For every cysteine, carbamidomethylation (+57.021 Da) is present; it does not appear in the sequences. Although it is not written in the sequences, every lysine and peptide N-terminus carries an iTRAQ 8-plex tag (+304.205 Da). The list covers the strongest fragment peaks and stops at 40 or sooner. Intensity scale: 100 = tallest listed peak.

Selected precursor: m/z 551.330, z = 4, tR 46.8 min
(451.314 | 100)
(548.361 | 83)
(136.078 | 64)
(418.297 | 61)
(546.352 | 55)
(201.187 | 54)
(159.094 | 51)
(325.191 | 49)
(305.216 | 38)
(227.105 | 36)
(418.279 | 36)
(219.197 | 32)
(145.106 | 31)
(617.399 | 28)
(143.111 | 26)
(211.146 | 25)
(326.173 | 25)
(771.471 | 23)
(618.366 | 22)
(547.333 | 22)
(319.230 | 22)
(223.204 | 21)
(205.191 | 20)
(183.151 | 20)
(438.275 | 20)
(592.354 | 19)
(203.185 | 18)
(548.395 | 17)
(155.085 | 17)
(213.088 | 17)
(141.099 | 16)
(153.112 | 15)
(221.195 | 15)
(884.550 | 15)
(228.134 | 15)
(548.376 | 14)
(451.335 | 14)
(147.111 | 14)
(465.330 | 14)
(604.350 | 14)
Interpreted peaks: 451.314 is y1, 418.297 is b1, 546.352 is b2, 617.399 is b3, 771.471 is b5, 438.275 is internal IPLN, 884.550 is b6, 548.376 is y2
Candidate: LQAPGIPLNLAFDPK [0.99]
Theoretical neutral mass: 2201.3033 Da; Matched intensity: 26%; Bonds covered: 7 of 14; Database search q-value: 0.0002

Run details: Sample species: Felis catus. Experimental condition: time: 7 days post-infection. Proteolysis: trypsin. Instrument used: TripleTOF 5600.